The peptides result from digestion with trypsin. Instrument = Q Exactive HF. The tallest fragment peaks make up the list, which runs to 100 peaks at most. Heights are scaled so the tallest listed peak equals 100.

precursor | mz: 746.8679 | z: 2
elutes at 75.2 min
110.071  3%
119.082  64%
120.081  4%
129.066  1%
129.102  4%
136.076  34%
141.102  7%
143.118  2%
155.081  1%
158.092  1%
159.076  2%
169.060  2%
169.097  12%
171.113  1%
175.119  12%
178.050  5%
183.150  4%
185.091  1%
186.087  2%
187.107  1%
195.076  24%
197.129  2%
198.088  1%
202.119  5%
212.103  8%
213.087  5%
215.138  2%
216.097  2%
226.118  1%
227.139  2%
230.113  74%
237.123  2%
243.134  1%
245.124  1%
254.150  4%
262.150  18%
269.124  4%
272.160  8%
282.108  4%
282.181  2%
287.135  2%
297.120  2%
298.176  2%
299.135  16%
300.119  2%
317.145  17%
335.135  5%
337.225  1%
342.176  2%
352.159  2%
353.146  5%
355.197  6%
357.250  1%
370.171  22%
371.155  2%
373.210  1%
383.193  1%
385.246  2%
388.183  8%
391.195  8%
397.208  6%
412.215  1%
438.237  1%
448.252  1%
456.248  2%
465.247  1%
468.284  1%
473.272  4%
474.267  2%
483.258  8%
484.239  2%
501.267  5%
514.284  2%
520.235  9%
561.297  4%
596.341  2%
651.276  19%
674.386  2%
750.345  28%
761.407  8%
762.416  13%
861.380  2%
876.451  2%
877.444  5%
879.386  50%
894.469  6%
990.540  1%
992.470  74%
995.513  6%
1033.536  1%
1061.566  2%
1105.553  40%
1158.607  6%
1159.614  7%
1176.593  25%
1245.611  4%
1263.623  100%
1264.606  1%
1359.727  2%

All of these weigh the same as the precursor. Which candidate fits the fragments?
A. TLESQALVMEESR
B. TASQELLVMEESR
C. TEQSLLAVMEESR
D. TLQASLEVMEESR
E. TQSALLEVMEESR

TQSALLEVMEESR, labeled E. The b and y ion matches total 7 for A, 8 for B, 6 for C, 10 for D and 15 for E.

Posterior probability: 99%
Matched peaks:
y1-NH3	158.092
internal SA	159.076
y1	175.119
internal QS-H2O	198.088
a2	202.119
b2-H2O	212.103
b2-NH3	213.087
internal LE-CO	215.138
internal QS	216.097
b2	230.113
internal LE	243.134
y2-NH3	245.124
internal SAL-H2O	254.150
y2	262.150
internal QSA-H2O	269.124
internal SAL	272.160
internal QSA	287.135
b3-H2O	299.135
b3-NH3	300.119
b3	317.145
b4-H2O	370.171
b4-NH3	371.155
internal SALL	385.246
b4	388.183
y3	391.195
a5	473.272
b5-H2O	483.258
b5-NH3	484.239
b5	501.267
y4	520.235
b6-H2O	596.341
y5	651.276
y6	750.345
y7-H2O	861.380
y7	879.386
y8	992.470
y9	1105.553
y10	1176.593
y11-H2O	1245.611
y11	1263.623
Another precursor seems to contribute: VSGAQVHTVPGPITGYLSGLER/3 at m/z 746.73, with b2 187.107, y4 474.267, y5 561.297, y6 674.386, y8 894.469, y9 995.513, b11 1033.536, y13 1359.727